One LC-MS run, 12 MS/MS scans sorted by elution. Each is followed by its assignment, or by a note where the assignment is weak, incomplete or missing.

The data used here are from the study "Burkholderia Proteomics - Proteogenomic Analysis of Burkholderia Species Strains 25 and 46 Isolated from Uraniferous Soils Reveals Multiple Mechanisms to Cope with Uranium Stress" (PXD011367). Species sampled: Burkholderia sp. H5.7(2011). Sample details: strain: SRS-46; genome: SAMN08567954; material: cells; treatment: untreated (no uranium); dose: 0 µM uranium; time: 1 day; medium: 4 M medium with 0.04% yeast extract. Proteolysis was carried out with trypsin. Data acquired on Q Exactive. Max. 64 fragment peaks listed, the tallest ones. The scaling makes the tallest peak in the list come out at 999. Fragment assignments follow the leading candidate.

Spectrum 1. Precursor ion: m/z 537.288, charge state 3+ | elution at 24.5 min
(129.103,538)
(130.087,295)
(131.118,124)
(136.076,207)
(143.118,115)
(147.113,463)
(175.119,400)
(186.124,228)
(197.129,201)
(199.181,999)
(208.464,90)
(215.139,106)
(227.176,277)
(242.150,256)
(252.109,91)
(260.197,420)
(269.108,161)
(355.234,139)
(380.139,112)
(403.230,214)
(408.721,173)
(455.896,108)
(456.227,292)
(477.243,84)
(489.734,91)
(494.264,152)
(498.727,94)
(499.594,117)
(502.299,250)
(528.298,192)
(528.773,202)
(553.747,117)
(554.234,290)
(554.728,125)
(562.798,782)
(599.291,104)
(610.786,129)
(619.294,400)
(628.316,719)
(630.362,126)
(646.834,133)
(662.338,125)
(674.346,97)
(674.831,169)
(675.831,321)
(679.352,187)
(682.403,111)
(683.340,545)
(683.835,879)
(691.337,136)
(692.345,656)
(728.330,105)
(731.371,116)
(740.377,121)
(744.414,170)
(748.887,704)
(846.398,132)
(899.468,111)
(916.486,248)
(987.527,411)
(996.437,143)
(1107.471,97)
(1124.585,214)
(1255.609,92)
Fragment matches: 129.103: y1-H2O, 130.087: y1-NH3, 147.113: y1, 199.181: a2, 227.176: b2, 242.150: internal-LQ, 260.197: y2, 269.108: internal-MH, 355.234: b3, 494.264: y8++, 499.594: y12+++, 562.798: y9++, 628.316: y10++, 675.831: b11++, 683.340: y11-H2O++, 683.835: y11-NH3++, 692.345: y11++, 740.377: y12-NH3++, 748.887: y12++, 899.468: y7-NH3, 916.486: y7, 987.527: y8, 1124.585: y9
Ranked matches:
1) ILQMHANQREEIK (99%)

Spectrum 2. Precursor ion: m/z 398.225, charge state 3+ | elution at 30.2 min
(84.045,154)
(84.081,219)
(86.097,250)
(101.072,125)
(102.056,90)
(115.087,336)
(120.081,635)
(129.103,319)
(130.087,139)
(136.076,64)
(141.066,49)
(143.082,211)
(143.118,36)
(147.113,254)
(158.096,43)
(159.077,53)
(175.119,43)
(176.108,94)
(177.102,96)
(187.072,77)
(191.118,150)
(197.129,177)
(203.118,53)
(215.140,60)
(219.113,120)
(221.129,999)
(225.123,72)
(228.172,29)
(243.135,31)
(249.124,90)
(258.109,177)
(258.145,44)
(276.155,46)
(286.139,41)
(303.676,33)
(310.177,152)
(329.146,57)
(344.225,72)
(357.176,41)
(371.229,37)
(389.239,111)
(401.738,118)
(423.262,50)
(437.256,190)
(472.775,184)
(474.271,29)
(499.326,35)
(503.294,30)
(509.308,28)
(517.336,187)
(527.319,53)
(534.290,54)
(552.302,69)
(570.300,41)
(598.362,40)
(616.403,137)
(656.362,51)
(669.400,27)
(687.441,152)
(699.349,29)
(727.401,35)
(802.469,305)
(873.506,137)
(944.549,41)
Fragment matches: 84.045: immonium E-H2O, 84.081: immonium K-NH3, 86.097: immonium L/I, 102.056: immonium E, 115.087: internal-AA-CO, 120.081: immonium F, 129.103: y1-H2O, 130.087: y1-NH3, 143.082: internal-AA, 147.113: y1, 159.077: internal-AD-CO, 187.072: internal-AD, 191.118: internal-FA-CO, 215.140: internal-LE-CO, 219.113: internal-FA, 221.129: a2, 225.123: internal-LE-H2O, 228.172: internal-VK, 243.135: internal-LE, 249.124: b2, 258.109: internal-AAD, 258.145: y2-H2O, 276.155: y2, 286.139: internal-DAV, 329.146: internal-AADA, 344.225: y6++, 357.176: internal-ADAV, 371.229: y3-H2O, 389.239: y3, 401.738: y7++, 437.256: y8++, 472.775: y9++, 499.326: y4-H2O, 517.336: y4, 616.403: y5, 687.441: y6, 802.469: y7, 873.506: y8, 944.549: y9
Ranked matches:
1) TFAADAVKLEK (99%)

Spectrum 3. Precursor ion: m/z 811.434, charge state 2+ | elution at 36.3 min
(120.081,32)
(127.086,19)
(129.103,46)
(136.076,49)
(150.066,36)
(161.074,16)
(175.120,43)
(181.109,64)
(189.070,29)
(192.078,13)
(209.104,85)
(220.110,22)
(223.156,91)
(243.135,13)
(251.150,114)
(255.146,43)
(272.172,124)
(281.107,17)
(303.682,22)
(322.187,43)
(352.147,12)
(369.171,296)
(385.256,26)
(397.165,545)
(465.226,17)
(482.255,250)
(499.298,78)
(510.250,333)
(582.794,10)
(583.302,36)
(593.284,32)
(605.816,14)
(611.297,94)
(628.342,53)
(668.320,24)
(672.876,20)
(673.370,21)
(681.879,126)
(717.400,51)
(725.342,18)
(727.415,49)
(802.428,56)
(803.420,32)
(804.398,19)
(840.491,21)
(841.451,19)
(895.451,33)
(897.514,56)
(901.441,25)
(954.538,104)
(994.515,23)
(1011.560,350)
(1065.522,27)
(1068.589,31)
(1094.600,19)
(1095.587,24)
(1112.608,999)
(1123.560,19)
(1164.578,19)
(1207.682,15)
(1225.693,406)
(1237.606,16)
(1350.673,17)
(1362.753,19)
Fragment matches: 161.074: a2, 175.120: y1, 181.109: internal-AH-CO, 189.070: b2, 209.104: internal-AH, 223.156: internal-HI-CO, 251.150: internal-HI, 255.146: y2-NH3, 272.172: y2, 322.187: internal-AHI, 369.171: a4, 385.256: y3, 397.165: b4, 482.255: a5, 499.298: y4, 510.250: b5, 583.302: a6, 593.284: b6-H2O, 611.297: b6, 628.342: y5, 668.320: b7, 672.876: y13-H2O++, 673.370: y13-NH3++, 681.879: y13++, 717.400: y14++, 725.342: b8, 727.415: y6, 802.428: p-H2O++, 840.491: y7, 895.451: b10, 897.514: y8, 954.538: y9, 994.515: b11, 1011.560: y10, 1094.600: y11-H2O, 1095.587: y11-NH3, 1112.608: y11, 1123.560: b12, 1207.682: y12-H2O, 1225.693: y12, 1237.606: b13, 1362.753: y13
Ranked matches:
1) GMAHITGGGLVENIPR (99%)

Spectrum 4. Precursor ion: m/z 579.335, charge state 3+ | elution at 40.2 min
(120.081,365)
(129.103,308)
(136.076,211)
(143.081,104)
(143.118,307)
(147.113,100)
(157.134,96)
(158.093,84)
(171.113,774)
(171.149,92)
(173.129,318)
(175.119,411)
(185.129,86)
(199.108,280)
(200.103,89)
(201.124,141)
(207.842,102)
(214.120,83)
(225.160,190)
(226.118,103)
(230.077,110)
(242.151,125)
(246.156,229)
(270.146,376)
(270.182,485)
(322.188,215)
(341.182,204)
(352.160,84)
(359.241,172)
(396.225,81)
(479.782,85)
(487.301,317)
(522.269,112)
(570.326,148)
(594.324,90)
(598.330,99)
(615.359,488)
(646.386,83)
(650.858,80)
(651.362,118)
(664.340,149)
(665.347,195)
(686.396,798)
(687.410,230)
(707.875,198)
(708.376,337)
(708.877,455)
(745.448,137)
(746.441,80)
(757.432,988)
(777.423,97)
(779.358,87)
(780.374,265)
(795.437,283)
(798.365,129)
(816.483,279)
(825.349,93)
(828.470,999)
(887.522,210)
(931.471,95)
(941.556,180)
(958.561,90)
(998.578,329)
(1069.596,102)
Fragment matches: 143.081: internal-AA, 143.118: a2, 157.134: internal-LA-CO, 158.093: y1-NH3, 171.113: b2, 175.119: y1, 185.129: internal-LA, 200.103: internal-AQ, 214.120: internal-AAA, 226.118: internal-GPA, 242.151: internal-QL, 246.156: y2, 270.182: b3, 359.241: y3, 487.301: y4, 570.326: b7, 598.330: y5-NH3, 615.359: y5, 686.396: y6, 757.432: y7, 777.423: b10-H2O, 795.437: b10, 828.470: y8, 941.556: y9, 998.578: y10
Ranked matches:
1) VAVVGSGPAGLAAAQQLAR (99%)

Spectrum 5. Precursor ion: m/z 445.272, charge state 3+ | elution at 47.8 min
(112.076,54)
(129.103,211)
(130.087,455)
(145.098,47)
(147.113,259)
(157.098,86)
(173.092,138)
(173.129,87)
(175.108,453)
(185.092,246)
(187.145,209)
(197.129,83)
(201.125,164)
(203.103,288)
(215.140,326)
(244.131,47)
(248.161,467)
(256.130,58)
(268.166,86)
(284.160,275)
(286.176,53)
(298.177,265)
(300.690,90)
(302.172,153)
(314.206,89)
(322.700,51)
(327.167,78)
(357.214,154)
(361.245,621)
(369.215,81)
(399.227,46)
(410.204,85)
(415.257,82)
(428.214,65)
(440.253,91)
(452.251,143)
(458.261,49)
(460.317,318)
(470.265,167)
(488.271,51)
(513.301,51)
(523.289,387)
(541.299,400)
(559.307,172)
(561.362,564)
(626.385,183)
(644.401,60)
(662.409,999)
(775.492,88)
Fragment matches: 129.103: y1-H2O, 130.087: y1-NH3, 145.098: internal-TA-CO, 147.113: y1, 173.092: internal-TA, 173.129: internal-TV-CO, 175.108: a2, 185.092: b2-H2O, 187.145: internal-TL-CO, 197.129: internal-TL-H2O, 201.125: internal-TV, 203.103: b2, 215.140: internal-TL, 244.131: internal-TAA, 248.161: y2, 268.166: internal-LTA-H2O, 284.160: internal-TTV-H2O, 286.176: internal-LTA, 298.177: b3-H2O, 302.172: internal-TTV, 314.206: internal-TVL, 322.700: y6-H2O++, 357.214: internal-LTAA, 361.245: y3, 399.227: b4-H2O, 415.257: y8-NH3++, 460.317: y4, 470.265: b5-H2O, 488.271: b5, 541.299: b6-H2O, 559.307: b6, 561.362: y5, 644.401: y6-H2O, 662.409: y6, 775.492: y7
Ranked matches:
1) TTLTAAITTVLTK (99%)

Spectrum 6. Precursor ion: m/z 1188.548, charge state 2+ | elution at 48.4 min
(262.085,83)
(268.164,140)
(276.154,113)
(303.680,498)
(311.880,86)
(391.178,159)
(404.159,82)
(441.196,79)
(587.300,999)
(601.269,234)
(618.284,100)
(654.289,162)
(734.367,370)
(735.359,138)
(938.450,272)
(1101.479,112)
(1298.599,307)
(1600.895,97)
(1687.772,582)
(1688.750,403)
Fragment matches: 262.085: internal-NM[Oxidation], 268.164: b3-H2O, 276.154: y2, 391.178: y3, 404.159: internal-ANM[Oxidation]A, 441.196: internal-PVDE, 587.300: y5, 601.269: b6-NH3, 618.284: b6, 734.367: y6, 938.450: y8, 1298.599: y12, 1687.772: y15
Ranked matches:
1) ATIANM[Oxidation]APEYGATMGFFPVDEK (90%)

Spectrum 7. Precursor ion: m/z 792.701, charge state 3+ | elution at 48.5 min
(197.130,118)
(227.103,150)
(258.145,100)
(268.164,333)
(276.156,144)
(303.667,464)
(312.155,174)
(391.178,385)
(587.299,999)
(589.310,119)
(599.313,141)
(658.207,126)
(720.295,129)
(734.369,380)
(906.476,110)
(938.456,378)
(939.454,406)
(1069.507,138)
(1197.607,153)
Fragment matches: 227.103: internal-PE, 258.145: y2-H2O, 268.164: b3-H2O, 276.156: y2, 312.155: internal-PVD, 391.178: y3, 587.299: y5, 734.369: y6, 938.456: y8, 939.454: y8 M+1, 1069.507: y9
Ranked matches:
1) ATIANM[Oxidation]APEYGATMGFFPVDEK (80%)
2) ATIANMAPEYGATM[Oxidation]GFFPVDEK (10%)
Same sequence; the site is what is uncertain.

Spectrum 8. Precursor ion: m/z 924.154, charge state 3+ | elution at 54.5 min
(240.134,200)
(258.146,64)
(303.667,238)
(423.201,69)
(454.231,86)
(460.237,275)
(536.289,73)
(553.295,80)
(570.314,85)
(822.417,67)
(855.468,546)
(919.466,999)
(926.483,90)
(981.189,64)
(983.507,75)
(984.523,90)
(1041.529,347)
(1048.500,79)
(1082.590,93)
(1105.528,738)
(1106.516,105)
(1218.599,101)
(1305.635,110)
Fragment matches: 240.134: b3-H2O, 258.146: b3, 423.201: y3, 454.231: b5-NH3, 460.237: y8++, 536.289: y4, 553.295: b6-NH3, 570.314: b6, 822.417: y7, 855.468: y8-CH4SO, 919.466: y8, 926.483: b10, 983.507: b11, 1041.529: y10-CH4SO, 1048.500: y9, 1082.590: b12, 1105.528: y10, 1218.599: y11, 1305.635: y12
Ranked matches:
1) GSLVNVGEAVGVIAAQSIGEPGTQLTM[Oxidation]R (90%)

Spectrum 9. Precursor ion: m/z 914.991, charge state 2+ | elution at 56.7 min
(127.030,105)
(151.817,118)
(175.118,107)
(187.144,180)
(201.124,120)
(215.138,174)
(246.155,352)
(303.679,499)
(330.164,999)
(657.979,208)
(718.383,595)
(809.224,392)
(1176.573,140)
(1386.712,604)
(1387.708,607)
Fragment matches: 175.118: y1, 187.144: a2, 215.138: b2, 246.155: y2, 330.164: b3, 718.383: y6, 1176.573: y10, 1386.712: y12, 1387.708: y12 M+1
Ranked matches:
1) TLDLPLDTLEPFLDAR (90%)

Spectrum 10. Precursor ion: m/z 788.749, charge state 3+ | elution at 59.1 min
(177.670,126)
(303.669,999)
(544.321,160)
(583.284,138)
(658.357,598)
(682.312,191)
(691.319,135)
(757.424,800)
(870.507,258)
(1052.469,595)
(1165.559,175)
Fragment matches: 544.321: y5, 583.284: b12++, 658.357: y6, 682.312: b14-H2O++, 691.319: b14++, 757.424: y7, 870.507: y8, 1052.469: b11, 1165.559: b12
Ranked matches:
1) AATHPDGMTGLLSELLVNGLAQR (90%)

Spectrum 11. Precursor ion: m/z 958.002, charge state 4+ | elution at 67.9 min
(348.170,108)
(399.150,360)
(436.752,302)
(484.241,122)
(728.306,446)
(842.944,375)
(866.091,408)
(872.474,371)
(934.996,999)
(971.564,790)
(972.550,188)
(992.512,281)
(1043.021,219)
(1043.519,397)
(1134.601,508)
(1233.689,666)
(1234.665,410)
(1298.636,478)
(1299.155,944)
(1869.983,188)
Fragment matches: 399.150: internal-PADD, 436.752: b9++, 842.944: y16++, 866.091: y25+++, 872.474: b9, 934.996: y18++, 971.564: b10, 992.512: y19++, 1043.021: y20++, 1043.519: y20++ M+1, 1134.601: b11, 1233.689: b12, 1298.636: y25++
Ranked matches:
1) KGSITSVQAVYVPADDLTDPSPATTFGHLDATVVLSR (60%)

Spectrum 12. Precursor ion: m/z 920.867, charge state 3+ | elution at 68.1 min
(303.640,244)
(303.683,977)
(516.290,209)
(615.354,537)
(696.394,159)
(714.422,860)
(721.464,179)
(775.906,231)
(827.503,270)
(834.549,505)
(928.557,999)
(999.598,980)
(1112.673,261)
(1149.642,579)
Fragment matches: 516.290: y4, 615.354: y5, 696.394: b13++, 714.422: y6, 721.464: b7, 827.503: y7, 834.549: b8, 928.557: y8, 999.598: y9, 1112.673: y10, 1149.642: b11
Ranked matches:
1) AGRPLLIIAEDIEGEALATLVVNNIR (90%)